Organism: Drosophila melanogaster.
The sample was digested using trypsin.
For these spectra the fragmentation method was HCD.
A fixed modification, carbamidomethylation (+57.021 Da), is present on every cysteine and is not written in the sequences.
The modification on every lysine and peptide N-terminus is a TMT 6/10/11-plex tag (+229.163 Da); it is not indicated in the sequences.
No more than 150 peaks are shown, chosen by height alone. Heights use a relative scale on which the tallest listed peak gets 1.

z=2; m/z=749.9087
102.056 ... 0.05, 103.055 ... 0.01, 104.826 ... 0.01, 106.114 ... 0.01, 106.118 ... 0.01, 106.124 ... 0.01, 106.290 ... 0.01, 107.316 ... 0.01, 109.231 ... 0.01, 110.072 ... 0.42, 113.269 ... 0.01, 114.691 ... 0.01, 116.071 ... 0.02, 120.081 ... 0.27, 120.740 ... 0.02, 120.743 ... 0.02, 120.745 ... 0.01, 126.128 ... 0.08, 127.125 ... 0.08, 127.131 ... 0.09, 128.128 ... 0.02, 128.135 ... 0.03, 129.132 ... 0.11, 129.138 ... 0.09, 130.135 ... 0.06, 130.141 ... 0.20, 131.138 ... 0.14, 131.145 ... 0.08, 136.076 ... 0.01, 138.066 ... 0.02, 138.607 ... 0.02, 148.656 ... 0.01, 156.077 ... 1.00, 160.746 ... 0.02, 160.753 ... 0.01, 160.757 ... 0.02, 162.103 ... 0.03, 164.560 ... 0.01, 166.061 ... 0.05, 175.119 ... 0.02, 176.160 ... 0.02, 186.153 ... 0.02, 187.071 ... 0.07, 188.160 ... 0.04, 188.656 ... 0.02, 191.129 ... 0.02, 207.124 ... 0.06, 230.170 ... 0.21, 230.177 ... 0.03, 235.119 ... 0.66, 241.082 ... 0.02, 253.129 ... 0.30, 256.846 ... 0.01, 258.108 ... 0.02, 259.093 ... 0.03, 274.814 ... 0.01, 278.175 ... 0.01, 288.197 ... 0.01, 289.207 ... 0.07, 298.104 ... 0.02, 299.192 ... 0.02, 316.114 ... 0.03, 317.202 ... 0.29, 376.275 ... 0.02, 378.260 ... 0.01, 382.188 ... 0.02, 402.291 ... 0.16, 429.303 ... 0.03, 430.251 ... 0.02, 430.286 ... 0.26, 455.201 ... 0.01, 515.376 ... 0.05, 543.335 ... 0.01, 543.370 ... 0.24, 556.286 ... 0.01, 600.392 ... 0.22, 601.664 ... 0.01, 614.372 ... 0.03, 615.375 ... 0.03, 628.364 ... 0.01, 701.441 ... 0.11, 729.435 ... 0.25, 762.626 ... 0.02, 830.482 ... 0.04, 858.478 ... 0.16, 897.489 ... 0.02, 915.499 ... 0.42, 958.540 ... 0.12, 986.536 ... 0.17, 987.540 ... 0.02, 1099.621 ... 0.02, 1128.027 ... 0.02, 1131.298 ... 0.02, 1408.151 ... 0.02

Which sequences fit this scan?
SILGEEGALFPH (99%)

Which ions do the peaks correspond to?
  156.077 y1
  253.129 y2
  317.202 b1
  430.286 b2
  543.370 b3
  600.392 b4
  729.435 b5
  858.478 b6
  915.499 b7
  986.536 b8
  1099.621 b9
  138.066 y1-18
  235.119 y2-18
  382.188 y3-18
  897.489 b7-18
  289.207 a1
  402.291 a2
  515.376 a3
  701.441 a5
  830.482 a6
  958.540 a8
  187.071 int(GE)
  241.082 int(EE-18)
  258.108 int(EGA)
  259.093 int(EE)
  298.104 int(GEE-18)
  316.114 int(GEE)
  102.056 immonium E
  110.072 immonium H
  120.081 immonium F
  230.170 tag ion
  126.128 reporter ion
  127.125 reporter ion
  127.131 reporter ion
  128.128 reporter ion
  128.135 reporter ion
  129.132 reporter ion
  129.138 reporter ion
  130.135 reporter ion
  130.141 reporter ion
  131.138 reporter ion
  131.145 reporter ion
  987.540 b8 iso1

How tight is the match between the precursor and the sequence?
m/z (calc) = 749.9088; error = -0.1 ppm.

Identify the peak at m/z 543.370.
Ion b3 is the peak at m/z 543.370: the first 3 residues (SIL), charge 1+.